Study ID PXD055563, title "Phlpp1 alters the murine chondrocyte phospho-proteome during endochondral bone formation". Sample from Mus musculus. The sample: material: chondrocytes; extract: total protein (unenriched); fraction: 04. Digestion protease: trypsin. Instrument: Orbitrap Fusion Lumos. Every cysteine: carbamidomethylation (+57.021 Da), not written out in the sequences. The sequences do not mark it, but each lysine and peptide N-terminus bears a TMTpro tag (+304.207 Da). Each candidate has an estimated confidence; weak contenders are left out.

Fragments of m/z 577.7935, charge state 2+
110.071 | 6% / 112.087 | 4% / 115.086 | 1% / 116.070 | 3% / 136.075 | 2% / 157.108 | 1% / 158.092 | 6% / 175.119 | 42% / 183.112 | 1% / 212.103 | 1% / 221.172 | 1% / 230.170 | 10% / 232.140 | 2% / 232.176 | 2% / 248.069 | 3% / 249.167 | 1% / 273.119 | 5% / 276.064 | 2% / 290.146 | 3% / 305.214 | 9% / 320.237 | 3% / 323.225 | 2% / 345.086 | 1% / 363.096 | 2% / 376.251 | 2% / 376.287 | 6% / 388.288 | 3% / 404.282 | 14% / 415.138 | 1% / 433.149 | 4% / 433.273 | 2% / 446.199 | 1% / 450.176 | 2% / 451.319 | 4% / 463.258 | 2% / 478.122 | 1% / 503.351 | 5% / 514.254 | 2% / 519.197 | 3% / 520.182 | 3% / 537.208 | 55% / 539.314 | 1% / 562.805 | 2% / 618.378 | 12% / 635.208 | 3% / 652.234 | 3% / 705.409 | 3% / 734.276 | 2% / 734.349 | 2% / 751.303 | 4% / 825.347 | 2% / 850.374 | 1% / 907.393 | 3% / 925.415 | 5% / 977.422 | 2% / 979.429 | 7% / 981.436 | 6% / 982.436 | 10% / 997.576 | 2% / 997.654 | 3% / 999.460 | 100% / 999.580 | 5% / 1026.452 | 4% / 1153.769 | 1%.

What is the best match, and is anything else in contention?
{"VVDSCDR": "secure, 99%"}

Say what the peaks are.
[(175.119, "y1"), (290.146, "y2"), (450.176, "y3"), (537.208, "y4"), (652.234, "y5"), (751.303, "y6"), (404.282, "b1"), (503.351, "b2"), (618.378, "b3"), (705.409, "b4"), (157.108, "y1-H2O"), (158.092, "y1-NH3"), (273.119, "y2-NH3"), (433.149, "y3-NH3"), (519.197, "y4-H2O"), (520.182, "y4-NH3"), (635.208, "y5-NH3"), (734.276, "y6-NH3"), (376.287, "a1"), (248.069, "internal-SC"), (276.064, "internal-CD"), (345.086, "internal-DSC-H2O"), (363.096, "internal-DSC"), (478.122, "internal-DSCD"), (112.087, "immonium R-NH3"), (305.214, "intact tag")]

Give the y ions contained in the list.
y1, y2, y3, y4, y5 and y6.